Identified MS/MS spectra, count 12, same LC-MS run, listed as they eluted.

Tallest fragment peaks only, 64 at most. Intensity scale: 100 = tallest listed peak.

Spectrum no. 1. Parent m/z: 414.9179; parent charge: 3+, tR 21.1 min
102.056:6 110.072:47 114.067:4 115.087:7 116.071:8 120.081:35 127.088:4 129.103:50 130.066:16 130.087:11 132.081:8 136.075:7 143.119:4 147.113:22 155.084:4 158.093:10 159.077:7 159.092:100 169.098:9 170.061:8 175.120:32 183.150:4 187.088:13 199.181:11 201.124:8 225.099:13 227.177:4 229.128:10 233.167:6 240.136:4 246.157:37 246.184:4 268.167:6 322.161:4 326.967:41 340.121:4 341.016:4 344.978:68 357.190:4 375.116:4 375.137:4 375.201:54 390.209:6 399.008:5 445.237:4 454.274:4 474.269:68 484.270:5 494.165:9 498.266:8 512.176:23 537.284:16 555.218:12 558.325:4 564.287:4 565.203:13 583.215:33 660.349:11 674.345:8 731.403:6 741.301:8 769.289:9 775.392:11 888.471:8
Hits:
1) KLILTHFSQR (confidence 0.99)
Formula: C57H95N17O14
Observed mass: 1241.732 Da
Annotation:
m/z 110.072: imm(H)
m/z 120.081: imm(F)
m/z 175.120: y1
m/z 537.284: y4
m/z 775.392: y6
m/z 158.093: y1-NH3
m/z 888.471: y7
m/z 674.345: y5
m/z 390.209: y3

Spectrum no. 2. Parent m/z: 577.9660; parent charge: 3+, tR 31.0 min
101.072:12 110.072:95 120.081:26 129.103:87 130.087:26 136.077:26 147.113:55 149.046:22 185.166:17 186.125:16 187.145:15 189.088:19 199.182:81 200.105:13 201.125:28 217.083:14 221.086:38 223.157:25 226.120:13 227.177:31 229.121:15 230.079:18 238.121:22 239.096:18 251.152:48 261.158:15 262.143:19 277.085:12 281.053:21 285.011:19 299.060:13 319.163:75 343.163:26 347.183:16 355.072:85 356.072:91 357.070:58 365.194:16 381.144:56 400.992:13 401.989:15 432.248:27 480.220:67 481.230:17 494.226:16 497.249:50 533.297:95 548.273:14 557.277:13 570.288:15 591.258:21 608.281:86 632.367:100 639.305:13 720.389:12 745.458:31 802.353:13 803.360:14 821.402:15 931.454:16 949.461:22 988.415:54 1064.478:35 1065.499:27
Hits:
1) LLLDNVDGATNSDKEK (confidence 0.90)
Formula: C72H122N20O29
Observed mass: 1730.876 Da
Annotation:
m/z 129.103: y1-H2O
m/z 199.182: a2
m/z 147.113: y1
m/z 1064.478: y10
m/z 227.177: b2
m/z 130.087: y1-NH3
m/z 949.461: y9
m/z 931.454: y9-H2O
m/z 821.402: y7
m/z 639.305: y12++

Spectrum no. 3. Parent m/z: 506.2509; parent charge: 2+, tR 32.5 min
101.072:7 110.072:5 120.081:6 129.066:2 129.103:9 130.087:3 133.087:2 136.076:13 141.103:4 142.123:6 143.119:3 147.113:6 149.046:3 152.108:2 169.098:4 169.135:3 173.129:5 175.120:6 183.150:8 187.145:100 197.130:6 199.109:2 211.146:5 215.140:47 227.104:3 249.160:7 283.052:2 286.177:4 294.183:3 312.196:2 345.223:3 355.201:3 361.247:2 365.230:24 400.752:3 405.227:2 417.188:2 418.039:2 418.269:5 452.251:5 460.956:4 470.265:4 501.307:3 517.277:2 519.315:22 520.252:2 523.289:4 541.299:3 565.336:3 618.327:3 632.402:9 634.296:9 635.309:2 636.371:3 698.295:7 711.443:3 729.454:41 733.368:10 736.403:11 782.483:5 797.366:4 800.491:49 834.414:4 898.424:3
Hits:
1) LTVNDFM[Oxidation]R (confidence 0.98)
Formula: C43H70N12O14S
Observed mass: 1010.487 Da
Annotation:
m/z 187.145: a2
m/z 215.140: b2
m/z 733.368: y6-CH4SO
m/z 634.296: y5-CH4SO
m/z 698.295: y5
m/z 120.081: imm(F)
m/z 197.130: b2-H2O
m/z 175.120: y1
m/z 797.366: y6
m/z 834.414: y7-CH4SO
m/z 405.227: y3-CH4SO
m/z 520.252: y4-CH4SO

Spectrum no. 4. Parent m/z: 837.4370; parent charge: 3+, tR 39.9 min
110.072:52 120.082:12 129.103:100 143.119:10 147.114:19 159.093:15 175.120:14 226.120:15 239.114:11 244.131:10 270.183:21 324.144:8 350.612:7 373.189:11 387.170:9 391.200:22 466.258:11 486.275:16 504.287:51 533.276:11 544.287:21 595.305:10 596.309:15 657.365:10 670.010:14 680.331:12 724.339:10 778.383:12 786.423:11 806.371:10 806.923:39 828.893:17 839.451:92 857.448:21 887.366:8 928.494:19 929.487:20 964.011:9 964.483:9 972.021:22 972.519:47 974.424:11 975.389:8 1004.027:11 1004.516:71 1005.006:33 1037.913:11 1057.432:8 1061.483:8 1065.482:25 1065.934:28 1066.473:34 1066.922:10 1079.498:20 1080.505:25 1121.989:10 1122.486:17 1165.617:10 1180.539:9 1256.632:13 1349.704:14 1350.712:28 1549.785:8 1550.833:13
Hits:
1) FDKIPM[Oxidation]AAASIGQVHAAELPSGQR (confidence 0.90)
Formula: C109H176N32O34S
Observed mass: 2509.289 Da
Annotation:
m/z 839.451: y8-H2O
m/z 110.072: imm(H)
m/z 504.287: b4
m/z 972.519: y20-CH4SO++ iso1
m/z 972.021: y20-CH4SO++
m/z 391.200: b3
m/z 857.448: y8
m/z 544.287: y5
m/z 928.494: y9
m/z 486.275: b4-H2O
m/z 175.120: y1
m/z 1349.704: y13
m/z 120.082: imm(F)
m/z 786.423: y7
m/z 373.189: b3-H2O
m/z 1004.027: y20++
m/z 533.276: y10++
m/z 244.131: b4-NH3++
m/z 657.365: y6
m/z 387.170: int(PM[Oxidation]AA)
m/z 1549.785: y15

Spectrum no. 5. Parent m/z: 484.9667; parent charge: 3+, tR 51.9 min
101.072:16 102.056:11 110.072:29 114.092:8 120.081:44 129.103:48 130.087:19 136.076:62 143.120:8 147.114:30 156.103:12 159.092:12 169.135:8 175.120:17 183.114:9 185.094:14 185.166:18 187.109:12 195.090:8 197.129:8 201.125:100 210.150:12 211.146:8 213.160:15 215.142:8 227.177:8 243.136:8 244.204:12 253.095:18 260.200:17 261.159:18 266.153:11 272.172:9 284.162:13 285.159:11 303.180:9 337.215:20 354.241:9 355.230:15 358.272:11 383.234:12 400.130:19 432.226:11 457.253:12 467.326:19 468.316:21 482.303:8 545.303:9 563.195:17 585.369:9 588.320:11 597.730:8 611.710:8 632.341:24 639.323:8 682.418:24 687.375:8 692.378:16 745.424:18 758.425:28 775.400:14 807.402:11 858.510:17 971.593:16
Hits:
1) VPSVVLLLNDQKK (confidence 0.99)
Formula: C66H117N17O19
Observed mass: 1451.878 Da
Annotation:
m/z 129.103: y1-H2O
m/z 147.114: y1
m/z 632.341: y5
m/z 130.087: y1-NH3
m/z 745.424: y6
m/z 858.510: y7
m/z 101.072: imm(Q)
m/z 971.593: y8
m/z 284.162: b3
m/z 383.234: b4
m/z 266.153: b3-H2O
m/z 585.369: y10++
m/z 169.135: a2
m/z 482.303: b5
m/z 197.129: b2

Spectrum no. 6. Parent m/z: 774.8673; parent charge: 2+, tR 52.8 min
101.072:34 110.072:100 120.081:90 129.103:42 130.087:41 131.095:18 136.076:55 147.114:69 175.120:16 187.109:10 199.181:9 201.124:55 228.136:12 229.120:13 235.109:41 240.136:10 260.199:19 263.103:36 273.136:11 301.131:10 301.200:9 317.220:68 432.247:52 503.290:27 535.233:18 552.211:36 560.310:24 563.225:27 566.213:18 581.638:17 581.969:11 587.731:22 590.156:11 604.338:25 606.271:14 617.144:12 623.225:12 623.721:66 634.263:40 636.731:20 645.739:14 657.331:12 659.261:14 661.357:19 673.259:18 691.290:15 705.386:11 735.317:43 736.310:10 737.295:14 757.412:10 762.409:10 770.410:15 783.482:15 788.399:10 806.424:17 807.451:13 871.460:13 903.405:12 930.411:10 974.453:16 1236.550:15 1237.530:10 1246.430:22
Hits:
1) DIDNGYTLSLM[Oxidation]YK (confidence 0.90)
Formula: C68H105N15O24S
Observed mass: 1547.720 Da
Annotation:
m/z 147.114: y1
m/z 136.076: imm(Y)
m/z 201.124: a2
m/z 129.103: y1-H2O
m/z 130.087: y1-NH3
m/z 770.410: y6
m/z 229.120: b2
m/z 871.460: y7
m/z 657.331: y5

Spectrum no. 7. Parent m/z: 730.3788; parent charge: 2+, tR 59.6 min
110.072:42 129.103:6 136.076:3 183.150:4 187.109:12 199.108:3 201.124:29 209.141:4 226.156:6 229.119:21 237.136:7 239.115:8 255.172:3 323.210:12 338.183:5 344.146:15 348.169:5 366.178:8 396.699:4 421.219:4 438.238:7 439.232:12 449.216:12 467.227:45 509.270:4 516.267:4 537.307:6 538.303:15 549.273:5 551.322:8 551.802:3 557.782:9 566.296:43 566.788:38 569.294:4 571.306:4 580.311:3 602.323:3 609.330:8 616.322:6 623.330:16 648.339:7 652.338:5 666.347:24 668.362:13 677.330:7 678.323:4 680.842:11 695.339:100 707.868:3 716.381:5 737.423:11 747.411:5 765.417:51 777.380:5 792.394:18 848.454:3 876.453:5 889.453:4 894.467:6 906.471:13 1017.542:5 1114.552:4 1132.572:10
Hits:
1) VDLEIHSLYDQK (confidence 0.85)
Formula: C65H102N16O22
Observed mass: 1458.743 Da
Annotation:
m/z 467.227: int(EIHS)
m/z 110.072: imm(H)
m/z 566.788: y9++
m/z 666.347: y5
m/z 623.330: y10++
m/z 187.109: a2
m/z 680.842: y11++
m/z 1132.572: y9
m/z 557.782: y9-H2O++
m/z 648.339: y5-H2O
m/z 129.103: y1-H2O
m/z 338.183: int(IHS)
m/z 1114.552: y9-H2O
m/z 136.076: imm(Y)

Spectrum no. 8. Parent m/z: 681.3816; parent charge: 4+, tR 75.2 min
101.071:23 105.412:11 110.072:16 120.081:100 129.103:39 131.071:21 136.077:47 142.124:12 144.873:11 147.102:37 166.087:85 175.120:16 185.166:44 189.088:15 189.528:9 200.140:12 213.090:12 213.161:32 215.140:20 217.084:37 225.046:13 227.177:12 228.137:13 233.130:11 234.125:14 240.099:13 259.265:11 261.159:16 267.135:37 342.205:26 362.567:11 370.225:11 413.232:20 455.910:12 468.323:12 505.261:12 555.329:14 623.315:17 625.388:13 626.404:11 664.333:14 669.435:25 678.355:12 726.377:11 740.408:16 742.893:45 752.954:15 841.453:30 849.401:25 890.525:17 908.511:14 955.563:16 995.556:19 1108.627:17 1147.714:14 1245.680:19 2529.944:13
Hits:
1) KINISLPDNLIQQYQLTDVLTHR (confidence 0.90)
Formula: C121H200N34O37
Observed mass: 2721.497 Da
Annotation:
m/z 136.077: imm(Y)
m/z 742.893: y12-NH3++
m/z 841.453: y7
m/z 669.435: b6
m/z 101.071: imm(Q)
m/z 413.232: y3
m/z 1245.680: y10
m/z 995.556: b9
m/z 1108.627: b10
m/z 175.120: y1
m/z 110.072: imm(H)
m/z 740.408: y6
m/z 625.388: y5
m/z 678.355: y11-H2O++

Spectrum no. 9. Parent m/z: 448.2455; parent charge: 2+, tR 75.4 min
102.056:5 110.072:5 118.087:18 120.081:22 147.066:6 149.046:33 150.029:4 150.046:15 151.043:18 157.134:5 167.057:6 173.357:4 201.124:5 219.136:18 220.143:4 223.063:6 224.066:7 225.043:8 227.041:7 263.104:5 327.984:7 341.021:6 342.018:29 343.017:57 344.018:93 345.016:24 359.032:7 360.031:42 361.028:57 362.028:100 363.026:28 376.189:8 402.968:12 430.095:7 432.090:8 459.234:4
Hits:
1) FDLSTITV (confidence 0.90)
Formula: C41H66N8O14
Observed mass: 894.476 Da
Annotation:
m/z 120.081: imm(F)
m/z 219.136: y2
m/z 118.087: y1
m/z 376.189: b3
m/z 263.104: b2
m/z 201.124: y2-H2O

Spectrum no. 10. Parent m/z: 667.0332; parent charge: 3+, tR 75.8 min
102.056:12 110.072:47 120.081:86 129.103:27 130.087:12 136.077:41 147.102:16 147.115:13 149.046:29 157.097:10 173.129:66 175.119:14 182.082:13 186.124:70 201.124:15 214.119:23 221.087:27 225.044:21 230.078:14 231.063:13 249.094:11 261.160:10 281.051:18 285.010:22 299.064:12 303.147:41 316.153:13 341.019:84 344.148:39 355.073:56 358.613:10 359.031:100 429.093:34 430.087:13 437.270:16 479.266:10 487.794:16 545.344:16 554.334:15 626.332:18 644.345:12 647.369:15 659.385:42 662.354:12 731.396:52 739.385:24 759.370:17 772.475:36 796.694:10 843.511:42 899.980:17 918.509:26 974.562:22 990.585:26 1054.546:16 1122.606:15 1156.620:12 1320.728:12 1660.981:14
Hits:
1) SIDILHFIDTLPTEKEK (confidence 0.90)
Formula: C91H147N21O29
Observed mass: 1998.078 Da
Annotation:
m/z 120.081: imm(F)
m/z 173.129: a2
m/z 731.396: y6
m/z 110.072: imm(H)
m/z 129.103: y1-H2O
m/z 899.980: y15++
m/z 1054.546: b9
m/z 201.124: b2
m/z 316.153: b3
m/z 147.115: y1
m/z 1320.728: y11
m/z 130.087: y1-NH3
m/z 102.056: imm(E)
m/z 1156.620: y10-NH3
m/z 479.266: int(DILH)

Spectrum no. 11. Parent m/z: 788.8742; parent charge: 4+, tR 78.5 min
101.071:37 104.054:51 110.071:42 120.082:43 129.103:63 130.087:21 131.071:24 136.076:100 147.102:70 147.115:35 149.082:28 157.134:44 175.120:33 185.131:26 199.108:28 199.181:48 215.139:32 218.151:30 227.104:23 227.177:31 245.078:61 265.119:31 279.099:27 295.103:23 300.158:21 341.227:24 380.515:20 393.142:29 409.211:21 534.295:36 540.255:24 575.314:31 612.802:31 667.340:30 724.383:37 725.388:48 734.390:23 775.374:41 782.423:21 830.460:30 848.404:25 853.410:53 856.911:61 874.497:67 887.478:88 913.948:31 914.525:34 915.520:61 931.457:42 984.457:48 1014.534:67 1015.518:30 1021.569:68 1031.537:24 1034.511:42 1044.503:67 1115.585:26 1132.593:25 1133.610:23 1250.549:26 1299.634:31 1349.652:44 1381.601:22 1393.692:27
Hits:
1) SDLHSALEMVDEIYDTNSTVEDIGNKEK (confidence 0.90)
Formula: C132H210N34O53S
Observed mass: 3151.468 Da
Annotation:
m/z 136.076: imm(Y)
m/z 1014.534: y9-NH3
m/z 129.103: y1-H2O
m/z 856.911: y15++
m/z 853.410: b8
m/z 104.054: imm(M)
m/z 984.457: b9
m/z 110.071: imm(H)
m/z 775.374: y14++
m/z 147.115: y1
m/z 575.314: y5
m/z 667.340: y12++
m/z 1115.585: y10-NH3
m/z 848.404: y15-NH3++
m/z 1132.593: y10
m/z 540.255: b5
m/z 1031.537: y9
m/z 227.104: b4++
m/z 130.087: y1-NH3

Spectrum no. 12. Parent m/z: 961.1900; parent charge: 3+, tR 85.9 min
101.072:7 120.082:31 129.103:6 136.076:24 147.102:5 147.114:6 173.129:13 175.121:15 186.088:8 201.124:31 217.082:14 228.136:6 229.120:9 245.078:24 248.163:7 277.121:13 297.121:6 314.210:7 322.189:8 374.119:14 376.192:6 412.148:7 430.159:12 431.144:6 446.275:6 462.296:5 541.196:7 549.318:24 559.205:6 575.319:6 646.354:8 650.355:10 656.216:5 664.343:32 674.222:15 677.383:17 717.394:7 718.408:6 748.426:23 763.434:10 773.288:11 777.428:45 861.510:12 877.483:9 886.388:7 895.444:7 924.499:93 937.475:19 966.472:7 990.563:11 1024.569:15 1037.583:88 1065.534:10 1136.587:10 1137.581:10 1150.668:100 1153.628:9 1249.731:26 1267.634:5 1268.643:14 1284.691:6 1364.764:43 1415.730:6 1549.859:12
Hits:
1) SLLPPLDNIINLYDFEYLASQTLTK (confidence 0.90)
Formula: C134H209N29O41
Observed mass: 2880.548 Da
Annotation:
m/z 120.082: imm(F)
m/z 201.124: b2
m/z 136.076: imm(Y)
m/z 748.426: y7
m/z 677.383: y6
m/z 1024.569: y9
m/z 173.129: a2
m/z 861.510: y8
m/z 1137.581: y10-NH3 iso1
m/z 650.355: int(PPLDNI)
m/z 1136.587: y10-NH3
m/z 1153.628: y10
m/z 248.163: y2
m/z 314.210: b3
m/z 101.072: imm(Q)
m/z 1284.691: y22++
m/z 129.103: y1-H2O
m/z 147.114: y1
m/z 1415.730: y12
m/z 462.296: y4

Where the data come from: The biological material was derived from Saccharomyces cerevisiae. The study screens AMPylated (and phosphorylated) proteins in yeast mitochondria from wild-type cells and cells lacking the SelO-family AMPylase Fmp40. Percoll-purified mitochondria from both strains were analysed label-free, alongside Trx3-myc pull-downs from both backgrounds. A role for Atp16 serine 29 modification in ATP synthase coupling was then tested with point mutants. Conditions of this sample: material: mitochondria; genotype: fmp40 deletion; method: Orbitrap Exploris 480, DDA positive mode. Protease for the digest: trypsin. Fragmentation method: HCD.